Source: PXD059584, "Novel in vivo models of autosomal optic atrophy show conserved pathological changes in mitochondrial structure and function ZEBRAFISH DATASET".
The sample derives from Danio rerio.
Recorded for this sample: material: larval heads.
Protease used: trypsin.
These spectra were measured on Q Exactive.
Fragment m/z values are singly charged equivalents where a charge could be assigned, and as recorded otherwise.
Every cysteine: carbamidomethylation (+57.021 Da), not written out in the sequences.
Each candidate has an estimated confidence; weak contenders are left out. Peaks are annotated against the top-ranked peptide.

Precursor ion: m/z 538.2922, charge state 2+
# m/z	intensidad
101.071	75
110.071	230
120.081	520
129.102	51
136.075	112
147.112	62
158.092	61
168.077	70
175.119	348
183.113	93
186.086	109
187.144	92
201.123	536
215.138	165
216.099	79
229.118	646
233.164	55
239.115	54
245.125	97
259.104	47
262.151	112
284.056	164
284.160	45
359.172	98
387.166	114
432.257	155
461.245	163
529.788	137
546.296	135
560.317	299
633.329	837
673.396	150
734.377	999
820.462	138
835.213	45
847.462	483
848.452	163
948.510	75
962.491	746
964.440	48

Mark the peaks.
158.092  y1-NH3
175.119  y1
187.144  int. LT-CO
201.123  a2
215.138  int. LT
229.118  b2
245.125  y2-NH3
259.104  int. SNG
262.151  y2
432.257  y4
546.296  y5
633.329  y6
734.377  y7
847.462  y8
962.491  y9

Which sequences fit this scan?
IDLTSNGISR
Reliability: very strong

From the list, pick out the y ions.
y1, y2, y4, y5, y6, y7, y8 and y9.

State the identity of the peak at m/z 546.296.
The signal at m/z 546.296 corresponds to y5, namely the last 5 residues (NGISR), charge 1+.

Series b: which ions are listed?
b2.